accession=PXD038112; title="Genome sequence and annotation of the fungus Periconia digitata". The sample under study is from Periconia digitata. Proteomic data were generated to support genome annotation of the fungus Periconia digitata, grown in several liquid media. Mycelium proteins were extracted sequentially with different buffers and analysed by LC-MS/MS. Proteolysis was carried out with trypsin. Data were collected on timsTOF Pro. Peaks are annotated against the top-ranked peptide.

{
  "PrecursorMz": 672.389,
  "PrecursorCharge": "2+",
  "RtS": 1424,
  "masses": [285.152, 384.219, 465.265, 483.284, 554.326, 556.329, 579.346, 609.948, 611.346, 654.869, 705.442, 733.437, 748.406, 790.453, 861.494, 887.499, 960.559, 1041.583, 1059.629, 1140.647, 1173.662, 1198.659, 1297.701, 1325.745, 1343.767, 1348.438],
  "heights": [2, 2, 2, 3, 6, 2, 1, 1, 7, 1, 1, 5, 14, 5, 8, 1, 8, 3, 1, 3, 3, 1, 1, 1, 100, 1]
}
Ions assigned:
285.152  b3
384.219  b4
483.284  b5
554.326  y6
579.346  b6-NH3
611.346  y7
705.442  a7
733.437  b7
748.406  y8
790.453  b8
861.494  y9
887.499  b9
960.559  y10
1041.583  b11
1059.629  y11
1140.647  b12
1173.662  y12
1343.767  p
Peptide candidates:
1. GLNVVLHGPPGVGK 0.99
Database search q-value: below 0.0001; Protein: AAA+ ATPase domain-containing protein (PDIGIT_LOCUS7208, A0A9W4UF31); Location: 821-834; Order taken from the database: G1-L2, P10-G11, G13-K14